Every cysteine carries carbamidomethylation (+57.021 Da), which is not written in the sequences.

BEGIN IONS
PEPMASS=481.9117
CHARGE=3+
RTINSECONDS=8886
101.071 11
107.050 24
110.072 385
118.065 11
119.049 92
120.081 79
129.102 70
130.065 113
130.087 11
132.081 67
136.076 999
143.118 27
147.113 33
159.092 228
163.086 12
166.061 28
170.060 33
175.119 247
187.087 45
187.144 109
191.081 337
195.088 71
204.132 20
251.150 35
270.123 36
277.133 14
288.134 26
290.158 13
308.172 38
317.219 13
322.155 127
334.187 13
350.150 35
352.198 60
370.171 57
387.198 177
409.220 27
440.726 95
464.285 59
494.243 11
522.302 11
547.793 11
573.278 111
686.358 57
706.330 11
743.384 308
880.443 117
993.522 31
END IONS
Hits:
1. YWTIHGLWPDR: secure
Monoisotopic mass: 1442.7095 Da | Share of listed intensity explained: 72% | Bond coverage: 8 of 10 | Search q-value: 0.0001 | Neutral mass: 1442.713 Da
Annotated peaks:
ion	m/z
immonium H	110.07
immonium Y	136.08
immonium W	159.09
y1	175.12
internal-HG	195.09
internal-IH	251.15
internal-WT-H2O	270.12
internal-WT	288.13
internal-IHG	308.17
a2	322.16
internal-TIH-H2O	334.19
b2	350.15
internal-TIH	352.20
y3-NH3	370.17
y3	387.20
internal-TIHG	409.22
y7++	440.73
y9++	547.79
y4	573.28
y5	686.36
y6	743.38
y7	880.44
y8	993.52

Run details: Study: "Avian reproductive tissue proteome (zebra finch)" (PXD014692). Sample source (organism): Taeniopygia guttata. Sample details: run type: fraction series; extract: RIPA buffer protein extract, SDS-PAGE in-gel tryptic digest. Protease used: trypsin. Peptides were fragmented with HCD and the spectra were recorded on Q Exactive.